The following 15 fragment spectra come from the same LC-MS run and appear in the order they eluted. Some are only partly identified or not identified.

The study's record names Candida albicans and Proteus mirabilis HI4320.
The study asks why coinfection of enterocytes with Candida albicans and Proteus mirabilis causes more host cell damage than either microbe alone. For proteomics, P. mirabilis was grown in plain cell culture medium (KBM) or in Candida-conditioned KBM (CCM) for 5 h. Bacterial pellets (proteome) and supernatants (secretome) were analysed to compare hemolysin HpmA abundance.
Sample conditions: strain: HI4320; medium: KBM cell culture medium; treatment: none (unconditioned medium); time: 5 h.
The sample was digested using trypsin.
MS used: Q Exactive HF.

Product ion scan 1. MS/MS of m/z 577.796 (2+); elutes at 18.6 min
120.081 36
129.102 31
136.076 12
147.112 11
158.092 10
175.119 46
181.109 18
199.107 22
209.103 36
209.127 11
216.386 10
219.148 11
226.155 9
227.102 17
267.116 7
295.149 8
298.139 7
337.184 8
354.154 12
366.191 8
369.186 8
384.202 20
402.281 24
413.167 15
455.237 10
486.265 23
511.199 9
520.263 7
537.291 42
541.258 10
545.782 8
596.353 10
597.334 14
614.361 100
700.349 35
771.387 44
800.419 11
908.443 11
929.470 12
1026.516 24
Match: FVHAYPQHR
ID confidence: 99%
Identified fragments: 120.081 [F immonium]; 136.076 [Y immonium]; 158.092 [y1-NH3]; 175.119 [y1]; 219.148 [a2]; 295.149 [y2-NH3]; 366.191 [b3-H2O]; 384.202 [b3]; 455.237 [b4]; 520.263 [y4-NH3]; 537.291 [y4]; 700.349 [y5]; 771.387 [y6]; 908.443 [y7]

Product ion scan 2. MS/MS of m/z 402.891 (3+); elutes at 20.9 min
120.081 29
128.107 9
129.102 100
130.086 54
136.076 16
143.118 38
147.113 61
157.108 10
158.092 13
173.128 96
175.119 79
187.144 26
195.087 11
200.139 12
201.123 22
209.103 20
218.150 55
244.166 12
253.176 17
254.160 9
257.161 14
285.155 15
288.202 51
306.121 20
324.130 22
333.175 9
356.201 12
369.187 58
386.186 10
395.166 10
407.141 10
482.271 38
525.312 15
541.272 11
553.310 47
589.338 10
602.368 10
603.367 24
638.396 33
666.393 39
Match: RPDIAIHADAK
ID confidence: 99%
Identified fragments: 129.102 [y1-H2O]; 130.086 [y1-NH3]; 147.113 [y1]; 200.139 [y2-H2O]; 201.123 [y2-NH3]; 218.150 [y2]; 254.160 [b2]; 324.130 [HAD internal]; 333.175 [y3]; 369.187 [b3]; 395.166 [HADA internal]; 482.271 [b4]; 525.312 [a5]; 541.272 [y5]; 553.310 [b5]; 638.396 [a6]; 666.393 [b6]

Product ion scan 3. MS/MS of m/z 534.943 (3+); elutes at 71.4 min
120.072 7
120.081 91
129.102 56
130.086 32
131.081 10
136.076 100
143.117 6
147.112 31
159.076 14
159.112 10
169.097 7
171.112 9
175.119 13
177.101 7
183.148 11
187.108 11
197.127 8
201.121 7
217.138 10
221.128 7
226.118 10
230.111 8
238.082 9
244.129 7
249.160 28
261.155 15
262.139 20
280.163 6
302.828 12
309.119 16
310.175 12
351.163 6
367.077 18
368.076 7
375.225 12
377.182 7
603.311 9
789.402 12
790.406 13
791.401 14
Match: TGNLSHGVFTDVLDK
ID confidence: 90%
Identified fragments: 120.081 [F immonium]; 129.102 [y1-H2O]; 130.086 [y1-NH3]; 131.081 [a2]; 147.112 [y1]; 159.076 [b2]; 244.129 [y2-H2O]; 262.139 [y2]; 375.225 [y3]

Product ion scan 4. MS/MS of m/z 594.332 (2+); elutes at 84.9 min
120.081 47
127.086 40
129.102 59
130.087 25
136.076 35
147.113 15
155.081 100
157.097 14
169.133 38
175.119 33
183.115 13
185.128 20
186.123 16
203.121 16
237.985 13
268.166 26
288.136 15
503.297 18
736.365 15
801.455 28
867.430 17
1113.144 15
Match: GVMVNALGLASR
ID confidence: 90%
Identified fragments: 129.102 [a2]; 157.097 [b2]; 175.119 [y1]; 288.136 [b3]; 503.297 [y5]; 801.455 [y8]

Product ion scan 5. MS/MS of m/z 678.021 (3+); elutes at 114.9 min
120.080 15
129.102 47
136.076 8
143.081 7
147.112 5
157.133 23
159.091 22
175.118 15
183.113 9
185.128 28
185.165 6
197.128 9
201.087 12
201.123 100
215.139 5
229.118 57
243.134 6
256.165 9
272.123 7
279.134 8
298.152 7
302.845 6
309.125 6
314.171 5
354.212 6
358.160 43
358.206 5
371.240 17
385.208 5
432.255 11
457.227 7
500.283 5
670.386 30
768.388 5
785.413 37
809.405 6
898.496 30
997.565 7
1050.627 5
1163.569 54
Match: IAAELGWKPQETFESGIR
ID confidence: 90%
Identified fragments: 120.080 [F immonium]; 157.133 [a2]; 159.091 [W immonium]; 175.118 [y1]; 185.128 [b2]; 256.165 [b3]; 272.123 [AAE internal]; 314.171 [AEL internal]; 354.212 [KPQ internal]; 385.208 [b4]; 432.255 [y4]; 809.405 [y7]; 1163.569 [y10]

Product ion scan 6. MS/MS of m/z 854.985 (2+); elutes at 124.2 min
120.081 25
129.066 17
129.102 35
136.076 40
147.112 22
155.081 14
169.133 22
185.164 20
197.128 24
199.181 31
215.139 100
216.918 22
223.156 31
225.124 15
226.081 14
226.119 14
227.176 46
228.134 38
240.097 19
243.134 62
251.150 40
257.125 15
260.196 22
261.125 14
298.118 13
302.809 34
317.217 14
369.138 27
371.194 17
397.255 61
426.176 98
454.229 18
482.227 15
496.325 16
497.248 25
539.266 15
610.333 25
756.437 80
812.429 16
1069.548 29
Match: EIVQQELLPYVHIK
ID confidence: 90%
Identified fragments: 129.102 [y1-H2O]; 136.076 [Y immonium]; 147.112 [y1]; 215.139 [a2]; 225.124 [b2-H2O]; 243.134 [b2]; 260.196 [y2]; 371.194 [QEL internal]; 397.255 [y3]; 496.325 [y4]; 497.248 [PYVH internal]; 610.333 [PYVHI internal]; 756.437 [y6]

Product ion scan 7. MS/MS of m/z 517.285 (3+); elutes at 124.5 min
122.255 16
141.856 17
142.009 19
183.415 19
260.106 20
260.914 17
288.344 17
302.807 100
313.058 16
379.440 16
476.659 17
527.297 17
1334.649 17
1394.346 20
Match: REQLIEVMQYLK
ID confidence: 60%
Identified fragments: 527.297 [b4]

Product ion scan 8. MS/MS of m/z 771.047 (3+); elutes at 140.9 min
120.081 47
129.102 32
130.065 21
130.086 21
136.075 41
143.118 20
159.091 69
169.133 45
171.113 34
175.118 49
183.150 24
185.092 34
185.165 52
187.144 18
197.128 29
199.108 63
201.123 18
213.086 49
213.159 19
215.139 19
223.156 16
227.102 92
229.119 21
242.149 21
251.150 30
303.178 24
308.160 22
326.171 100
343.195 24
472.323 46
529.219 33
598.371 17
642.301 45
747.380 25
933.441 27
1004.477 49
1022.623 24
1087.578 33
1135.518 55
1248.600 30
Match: VLPEVVEC(+57.02)HLMAGEC(+57.02)DALIR
ID confidence: 90%
Identified fragments: 175.118 [y1]; 185.165 [a2]; 213.159 [b2]; 308.160 [PEV-H2O internal]; 326.171 [PEV internal]; 472.323 [y4]; 747.380 [y6]; 933.441 [y8]; 1004.477 [y9]; 1135.518 [y10]; 1248.600 [y11]

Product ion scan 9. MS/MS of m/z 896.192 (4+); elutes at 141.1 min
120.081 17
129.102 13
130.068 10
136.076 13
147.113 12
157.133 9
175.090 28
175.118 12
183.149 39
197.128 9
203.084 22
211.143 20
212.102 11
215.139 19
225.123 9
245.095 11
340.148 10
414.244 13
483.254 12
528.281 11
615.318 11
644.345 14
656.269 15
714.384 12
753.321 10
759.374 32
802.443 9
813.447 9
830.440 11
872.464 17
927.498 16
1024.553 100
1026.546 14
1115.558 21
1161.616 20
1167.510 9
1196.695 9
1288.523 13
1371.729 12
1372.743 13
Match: MAEGPFPEHYEPIETPLGTNPLHPNVVSNPAAR
ID confidence: 90%
Identified fragments: 120.081 [F immonium]; 136.076 [Y immonium]; 175.090 [a2]; 175.118 [y1]; 183.149 [PI-CO internal]; 203.084 [b2]; 211.143 [PI internal]; 212.102 [NP internal]; 414.244 [y4]; 483.254 [PLGTN internal]; 528.281 [y5]; 615.318 [y6]; 656.269 [PEHYE internal]; 714.384 [y7]; 753.321 [PEHYEP internal]; 813.447 [y8]; 927.498 [y9]; 1024.553 [y10]; 1161.616 [y11]; 1288.523 [b11]; 1371.729 [y13]; 1372.743 [y13 13C]

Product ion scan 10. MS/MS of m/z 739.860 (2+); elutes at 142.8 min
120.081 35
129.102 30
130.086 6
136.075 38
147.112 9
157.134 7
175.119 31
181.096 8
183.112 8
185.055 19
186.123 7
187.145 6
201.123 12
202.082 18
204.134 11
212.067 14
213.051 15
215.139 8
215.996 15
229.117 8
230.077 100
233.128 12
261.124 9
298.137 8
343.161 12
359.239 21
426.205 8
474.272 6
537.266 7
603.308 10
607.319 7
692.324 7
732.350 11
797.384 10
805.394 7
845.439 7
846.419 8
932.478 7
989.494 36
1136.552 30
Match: DNIFGSIEEDAIR
ID confidence: 99%
Identified fragments: 120.081 [F immonium]; 175.119 [y1]; 183.112 [SI-H2O internal]; 201.123 [SI internal]; 202.082 [a2]; 212.067 [b2-H2O]; 213.051 [b2-NH3]; 230.077 [b2]; 343.161 [b3]; 359.239 [y3]; 603.308 [y5]; 732.350 [y6]; 845.439 [y7]; 989.494 [y9]; 1136.552 [y10]

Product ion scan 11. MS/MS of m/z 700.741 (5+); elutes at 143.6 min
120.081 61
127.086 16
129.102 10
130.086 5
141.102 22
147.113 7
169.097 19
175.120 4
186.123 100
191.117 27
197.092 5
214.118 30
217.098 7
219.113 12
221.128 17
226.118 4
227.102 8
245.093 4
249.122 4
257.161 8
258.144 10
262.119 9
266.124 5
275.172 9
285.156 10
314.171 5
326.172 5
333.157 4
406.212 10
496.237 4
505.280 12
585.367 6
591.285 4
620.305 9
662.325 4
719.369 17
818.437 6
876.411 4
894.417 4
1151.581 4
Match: NVAFNPEVHQAMTLIDSPEHEANHVVDVMQK
ID confidence: 90%
Identified fragments: 120.081 [F immonium]; 129.102 [y1-H2O]; 130.086 [y1-NH3]; 147.113 [y1]; 186.123 [a2]; 191.117 [AF-CO internal]; 197.092 [b2-NH3]; 214.118 [b2]; 219.113 [AF internal]; 227.102 [PE internal]; 257.161 [a3]; 258.144 [y2-NH3]; 262.119 [FN internal]; 266.124 [HQ internal]; 275.172 [y2]; 285.156 [b3]; 314.171 [VVD internal]; 326.172 [PEV internal]; 333.157 [AFN internal]; 406.212 [y3]; 496.237 [b9-NH3^2]; 505.280 [y4]; 591.285 [PEVHQ internal]; 620.305 [y5]; 662.325 [PEVHQA internal]; 719.369 [y6]; 818.437 [y7]

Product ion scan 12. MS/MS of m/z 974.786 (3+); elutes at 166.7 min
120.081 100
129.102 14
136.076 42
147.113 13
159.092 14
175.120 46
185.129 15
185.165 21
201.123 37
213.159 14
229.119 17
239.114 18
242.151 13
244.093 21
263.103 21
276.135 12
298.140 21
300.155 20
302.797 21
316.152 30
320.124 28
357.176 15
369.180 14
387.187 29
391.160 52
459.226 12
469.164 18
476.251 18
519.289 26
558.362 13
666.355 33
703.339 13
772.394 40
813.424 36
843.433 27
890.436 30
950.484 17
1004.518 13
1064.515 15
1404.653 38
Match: AGFDIQAVFTHTDDPNENHFFSSVAR
ID confidence: 90%
Identified fragments: 120.081 [F immonium]; 175.120 [y1]; 276.135 [b3]; 320.124 [GFD internal]; 357.176 [DIQ internal]; 391.160 [b4]; 469.164 [HTDD internal]; 519.289 [y5]; 666.355 [y6]; 703.339 [b7]; 813.424 [y7]; 950.484 [y8]; 1064.515 [y9]; 1404.653 [y12]

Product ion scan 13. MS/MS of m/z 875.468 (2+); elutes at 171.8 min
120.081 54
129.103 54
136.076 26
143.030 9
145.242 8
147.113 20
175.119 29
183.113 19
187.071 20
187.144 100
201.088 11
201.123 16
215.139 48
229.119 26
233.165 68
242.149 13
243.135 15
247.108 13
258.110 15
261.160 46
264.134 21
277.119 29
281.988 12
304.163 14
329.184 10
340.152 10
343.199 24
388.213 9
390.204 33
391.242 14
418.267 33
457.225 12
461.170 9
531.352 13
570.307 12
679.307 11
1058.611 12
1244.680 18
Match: TLQYGEALDDLLSAIK
ID confidence: 90%
Identified fragments: 129.103 [y1-H2O]; 136.076 [Y immonium]; 147.113 [y1]; 187.144 [a2]; 215.139 [b2]; 258.110 [GEA internal]; 343.199 [b3]; 418.267 [y4]; 531.352 [y5]; 1058.611 [y10]; 1244.680 [y12]

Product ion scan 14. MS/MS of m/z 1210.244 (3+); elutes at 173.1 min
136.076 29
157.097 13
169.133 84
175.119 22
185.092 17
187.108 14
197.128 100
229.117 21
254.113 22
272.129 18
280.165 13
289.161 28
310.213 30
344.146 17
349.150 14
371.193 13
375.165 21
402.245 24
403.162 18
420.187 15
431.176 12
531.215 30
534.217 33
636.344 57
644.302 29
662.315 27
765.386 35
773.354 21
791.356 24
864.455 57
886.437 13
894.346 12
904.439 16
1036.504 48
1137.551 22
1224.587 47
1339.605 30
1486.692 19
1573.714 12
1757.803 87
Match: EAGYQLELSDIDVEPVLPSSFDSTGDVESFLNR
ID confidence: 99%
Identified fragments: 136.076 [Y immonium]; 157.097 [PS-CO internal]; 169.133 [PV-CO internal]; 175.119 [y1]; 185.092 [PS internal]; 197.128 [PV internal]; 229.117 [DI internal]; 289.161 [y2]; 310.213 [PVL internal]; 344.146 [DID internal]; 349.150 [GYQ internal]; 371.193 [QLE internal]; 402.245 [y3]; 403.162 [b4-H2O]; 420.187 [AGYQ internal]; 431.176 [SDID internal]; 531.215 [b5-H2O]; 534.217 [PSSFD internal]; 636.344 [y5]; 644.302 [b6-H2O]; 662.315 [b6]; 765.386 [y6]; 773.354 [b7-H2O]; 791.356 [b7]; 864.455 [y7]; 886.437 [b8-H2O]; 904.439 [b8]; 1036.504 [y9]; 1137.551 [y10]; 1224.587 [y11]; 1339.605 [y12]; 1486.692 [y13]; 1573.714 [y14]; 1757.803 [y16]

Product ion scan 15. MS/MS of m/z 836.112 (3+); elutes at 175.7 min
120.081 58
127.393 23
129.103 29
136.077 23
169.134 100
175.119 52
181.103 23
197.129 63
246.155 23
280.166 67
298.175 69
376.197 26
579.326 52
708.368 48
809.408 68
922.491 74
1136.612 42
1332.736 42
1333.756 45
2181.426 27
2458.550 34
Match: WTSQSSLDLGVPVTLITESVFAR
ID confidence: 90%
Identified fragments: 120.081 [F immonium]; 169.134 [VP-CO internal]; 175.119 [y1]; 197.129 [VP internal]; 246.155 [y2]; 280.166 [PVT-H2O internal]; 298.175 [PVT internal]; 376.197 [y3-NH3]; 579.326 [y5]; 708.368 [y6]; 809.408 [y7]; 922.491 [y8]; 1136.612 [y10]; 1332.736 [y12]